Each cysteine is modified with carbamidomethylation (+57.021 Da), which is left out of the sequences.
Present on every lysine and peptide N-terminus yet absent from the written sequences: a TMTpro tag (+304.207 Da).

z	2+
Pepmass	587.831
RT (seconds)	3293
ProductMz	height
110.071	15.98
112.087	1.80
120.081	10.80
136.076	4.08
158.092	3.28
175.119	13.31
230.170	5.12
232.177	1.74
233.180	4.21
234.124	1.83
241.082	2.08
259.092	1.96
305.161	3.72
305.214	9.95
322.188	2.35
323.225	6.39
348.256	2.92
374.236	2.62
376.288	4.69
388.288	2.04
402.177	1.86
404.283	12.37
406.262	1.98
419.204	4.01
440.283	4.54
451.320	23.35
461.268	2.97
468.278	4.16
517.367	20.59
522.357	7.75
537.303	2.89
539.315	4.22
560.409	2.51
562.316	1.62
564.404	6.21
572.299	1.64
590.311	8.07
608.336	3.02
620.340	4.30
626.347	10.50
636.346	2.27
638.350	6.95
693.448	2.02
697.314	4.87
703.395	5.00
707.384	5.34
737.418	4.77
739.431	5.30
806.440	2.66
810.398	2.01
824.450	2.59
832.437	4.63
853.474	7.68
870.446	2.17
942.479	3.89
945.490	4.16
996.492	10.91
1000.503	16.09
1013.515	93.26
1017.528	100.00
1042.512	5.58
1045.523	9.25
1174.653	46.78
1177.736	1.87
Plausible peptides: {"YASLNFR": "good, 85%"}
Backbone bonds with an ion: 6 of 6
Protein's organism: Rattus norvegicus
Neutral mass: 1173.647 Da
Cleavage: one end was not made by the enzyme
Order taken from the database: none
What each peak is:
175.119,y1
322.188,y2
636.346,y5
707.384,y6
468.278,b1
539.315,b2
626.347,b3
739.431,b4
853.474,b5
158.092,y1-17
305.161,y2-17
419.204,y3-17
608.336,b3-18
440.283,a1
1174.653,prec
112.087,immonium R-17
120.081,immonium F
136.076,immonium Y
305.214,cleaved tag

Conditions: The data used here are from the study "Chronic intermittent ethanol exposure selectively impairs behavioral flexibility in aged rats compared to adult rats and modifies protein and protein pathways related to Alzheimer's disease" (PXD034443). The sample originates from Rattus norvegicus. Sample details: material: hippocampus; time: aged (70 weeks old at start); tmt mix: ethanol gavage and water gavage rats; fraction: 11. Cleavage enzyme: trypsin. Instrument for these spectra: Q Exactive HF.